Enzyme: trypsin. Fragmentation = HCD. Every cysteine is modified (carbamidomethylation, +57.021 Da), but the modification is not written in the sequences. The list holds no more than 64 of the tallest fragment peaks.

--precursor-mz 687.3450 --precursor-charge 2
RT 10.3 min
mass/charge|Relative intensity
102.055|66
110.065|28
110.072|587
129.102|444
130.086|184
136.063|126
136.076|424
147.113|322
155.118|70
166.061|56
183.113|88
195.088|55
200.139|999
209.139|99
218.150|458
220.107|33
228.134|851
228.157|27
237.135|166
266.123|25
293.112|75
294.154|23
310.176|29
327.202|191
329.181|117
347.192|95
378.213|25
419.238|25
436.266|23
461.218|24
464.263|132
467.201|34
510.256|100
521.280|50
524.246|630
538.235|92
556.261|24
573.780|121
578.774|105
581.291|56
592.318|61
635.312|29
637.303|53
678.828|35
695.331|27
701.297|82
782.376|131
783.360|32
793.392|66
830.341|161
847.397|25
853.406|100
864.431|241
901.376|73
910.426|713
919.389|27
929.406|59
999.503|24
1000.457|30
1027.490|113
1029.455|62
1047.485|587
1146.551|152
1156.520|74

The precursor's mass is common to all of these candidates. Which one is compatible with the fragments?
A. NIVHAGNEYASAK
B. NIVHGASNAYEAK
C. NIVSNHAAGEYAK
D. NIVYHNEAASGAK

(B)
Matches (b and y ions) = 14 for A, 22 for B, 12 for C and 10 for D.

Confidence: 0.99
Annotation:
102.055 Imm-E
110.072 Imm-H
129.102 y1-H2O
130.086 y1-NH3
136.076 Imm-Y
147.113 y1
195.088 HG internal
200.139 a2
209.139 VH-CO internal
218.150 y2
228.134 b2
237.135 VH internal
266.123 HGA internal
293.112 YE internal
294.154 VHG internal
310.176 b3-NH3
327.202 b3
329.181 y3-H2O
347.192 y3
436.266 a4
464.263 b4
510.256 y4
521.280 b5
524.246 y10++
573.780 y11++
578.774 b11++
581.291 y5
592.318 b6
678.828 parent-NH3++
695.331 y6
782.376 y7
793.392 b8
847.397 b9-NH3
853.406 y8
864.431 b9
910.426 y9
999.503 a10
1027.490 b10
1047.485 y10
1146.551 y11